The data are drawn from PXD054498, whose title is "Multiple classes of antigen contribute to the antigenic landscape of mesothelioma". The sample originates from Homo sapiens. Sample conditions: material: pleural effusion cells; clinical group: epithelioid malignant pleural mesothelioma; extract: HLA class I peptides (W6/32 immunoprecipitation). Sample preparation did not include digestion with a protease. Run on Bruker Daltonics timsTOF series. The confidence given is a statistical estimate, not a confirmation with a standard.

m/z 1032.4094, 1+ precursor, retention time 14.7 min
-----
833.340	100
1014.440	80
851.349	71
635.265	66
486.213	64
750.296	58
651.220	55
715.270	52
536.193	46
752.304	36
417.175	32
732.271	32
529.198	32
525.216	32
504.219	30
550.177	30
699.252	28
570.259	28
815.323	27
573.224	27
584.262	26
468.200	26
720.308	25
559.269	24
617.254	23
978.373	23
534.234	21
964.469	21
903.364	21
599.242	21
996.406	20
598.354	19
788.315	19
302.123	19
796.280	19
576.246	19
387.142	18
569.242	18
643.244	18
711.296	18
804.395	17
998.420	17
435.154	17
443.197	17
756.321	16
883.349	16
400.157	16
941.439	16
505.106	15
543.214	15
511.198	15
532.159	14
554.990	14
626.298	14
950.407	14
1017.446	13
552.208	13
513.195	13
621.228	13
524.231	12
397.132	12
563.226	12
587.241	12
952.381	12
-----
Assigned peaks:
mz,ion
529.198,y4
504.219,b5
635.265,b6
750.296,b7
851.349,b8
511.198,y4-H2O
699.252,y6-H2O
486.213,b5-H2O
617.254,b6-H2O
732.271,b7-H2O
833.340,b8-H2O
1014.440,precursor-H2O
435.154,internal DTSM
Matches:
1. VTDTSMDTY	0.99
Theoretical neutral mass: 1031.4117 Da | Precursor mass error: -9.3 ppm | Explained intensity: 36% | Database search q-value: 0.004 | Protein: ORC ubiquitin ligase 1 (OBI1, Q5W0B1) | Measured neutral mass: 1031.402 Da